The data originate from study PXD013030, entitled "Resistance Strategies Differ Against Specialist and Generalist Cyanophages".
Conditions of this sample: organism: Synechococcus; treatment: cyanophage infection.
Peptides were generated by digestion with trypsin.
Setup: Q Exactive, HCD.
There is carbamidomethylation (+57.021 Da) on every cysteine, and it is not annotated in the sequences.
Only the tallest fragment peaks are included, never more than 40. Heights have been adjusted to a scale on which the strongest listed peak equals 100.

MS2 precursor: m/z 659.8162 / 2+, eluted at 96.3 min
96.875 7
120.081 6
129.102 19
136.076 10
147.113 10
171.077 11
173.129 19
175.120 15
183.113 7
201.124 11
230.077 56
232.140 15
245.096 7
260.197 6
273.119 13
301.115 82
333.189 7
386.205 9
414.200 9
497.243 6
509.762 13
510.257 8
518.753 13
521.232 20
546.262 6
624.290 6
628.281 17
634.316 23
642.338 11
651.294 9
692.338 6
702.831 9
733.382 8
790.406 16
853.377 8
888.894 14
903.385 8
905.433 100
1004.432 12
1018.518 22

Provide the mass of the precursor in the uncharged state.
1317.618 Da, i.e. (m/z − 1.00728) × 2.

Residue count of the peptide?
It has 14 residues.

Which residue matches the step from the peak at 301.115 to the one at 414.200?
The peaks are 113.085 apart, matching leucine or isoleucine (L/I) with residue mass 113.084.

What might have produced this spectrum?
DGGAIN[Deamidated]GVISSDGR
Chance of being right: 0.99

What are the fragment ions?
175.120	y1 +R
232.140	y2 +G
521.232	y5 +SSD
634.316	y6 +I
733.382	y7 +V
790.406	y8 +G
905.433	y9 +N[Deamidated]
1018.518	y10 +I
509.762	y10^2
230.077	b3 +DGG
301.115	b4 +A
414.200	b5 +I
273.119	a4
386.205	a5
173.129	int IS-CO
183.113	int IS-H2O
201.124	int IS

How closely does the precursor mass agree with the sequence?
theoretical_mz=659.8153; error=+1.3 ppm.